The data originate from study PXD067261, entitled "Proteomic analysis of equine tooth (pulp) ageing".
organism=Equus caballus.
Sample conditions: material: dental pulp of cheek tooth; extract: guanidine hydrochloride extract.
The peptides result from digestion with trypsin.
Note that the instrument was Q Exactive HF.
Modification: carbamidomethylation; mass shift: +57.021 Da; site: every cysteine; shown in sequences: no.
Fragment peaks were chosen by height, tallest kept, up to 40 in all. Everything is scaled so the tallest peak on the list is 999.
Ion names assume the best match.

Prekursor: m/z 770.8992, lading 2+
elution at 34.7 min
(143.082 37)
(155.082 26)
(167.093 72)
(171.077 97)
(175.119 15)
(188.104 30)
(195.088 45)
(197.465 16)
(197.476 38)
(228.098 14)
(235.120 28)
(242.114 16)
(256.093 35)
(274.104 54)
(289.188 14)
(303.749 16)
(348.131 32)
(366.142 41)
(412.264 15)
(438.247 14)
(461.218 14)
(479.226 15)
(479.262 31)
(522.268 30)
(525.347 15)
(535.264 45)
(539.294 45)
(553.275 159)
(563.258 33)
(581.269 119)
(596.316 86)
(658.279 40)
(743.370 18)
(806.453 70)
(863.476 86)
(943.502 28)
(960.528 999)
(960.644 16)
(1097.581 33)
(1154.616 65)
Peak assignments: 175.119 [y1]; 539.294 [y5]; 596.316 [y6]; 806.453 [y8]; 863.476 [y9]; 960.528 [y10]; 1097.581 [y11]; 1154.616 [y12]; 274.104 [b3]; 581.269 [b6]; 522.268 [y5-NH3]; 943.502 [y10-NH3]; 256.093 [b3-H2O]; 563.258 [b6-H2O]; 553.275 [a6]; 143.082 [internal P(ox)G-CO]; 155.082 [internal PG]; 167.093 [internal GH-CO]; 171.077 [internal P(ox)G]; 195.088 [internal GH]; 235.120 [internal HP]
What it could be: {"DGTLGHPGPIGPP(ox)GPR": "65%"}